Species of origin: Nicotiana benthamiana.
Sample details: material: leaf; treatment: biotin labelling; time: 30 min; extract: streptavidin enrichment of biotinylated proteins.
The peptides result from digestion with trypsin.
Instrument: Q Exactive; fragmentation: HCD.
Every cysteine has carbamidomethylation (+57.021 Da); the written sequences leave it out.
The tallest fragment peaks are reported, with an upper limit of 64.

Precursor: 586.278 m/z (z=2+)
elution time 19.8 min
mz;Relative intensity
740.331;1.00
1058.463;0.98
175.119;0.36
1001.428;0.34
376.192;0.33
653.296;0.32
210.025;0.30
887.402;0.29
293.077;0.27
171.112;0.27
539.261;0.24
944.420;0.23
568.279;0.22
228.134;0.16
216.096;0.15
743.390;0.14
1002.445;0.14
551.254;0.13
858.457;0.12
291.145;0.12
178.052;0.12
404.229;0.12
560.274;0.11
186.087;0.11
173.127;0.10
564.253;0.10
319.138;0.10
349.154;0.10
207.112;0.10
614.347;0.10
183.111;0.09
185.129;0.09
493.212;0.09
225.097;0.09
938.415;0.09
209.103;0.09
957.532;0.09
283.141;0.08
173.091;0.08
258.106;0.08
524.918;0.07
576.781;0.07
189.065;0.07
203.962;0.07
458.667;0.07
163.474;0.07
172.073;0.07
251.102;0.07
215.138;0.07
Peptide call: LGGGFSNYGGSR
Estimated confidence: confident
Runners-up: n/a
Modifications: none; Chemical formula: C50H74N16O17; Theoretical neutral mass: 1170.5418 Da; Backbone bonds with an ion: 9 of 11; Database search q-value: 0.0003; Precursor neutral mass: 1170.541 Da; Residues the ladder does not order: G9-S11
Ion assignments: 740.33: y7, 1058.46: y11, 175.12: y1, 1001.43: y10, 376.19: y4, 653.30: y6, 887.40: y8, 171.11: b2, 539.26: y5, 944.42: y9, 228.13: b3, 319.14: internal-GGGF, 172.07: internal-GGG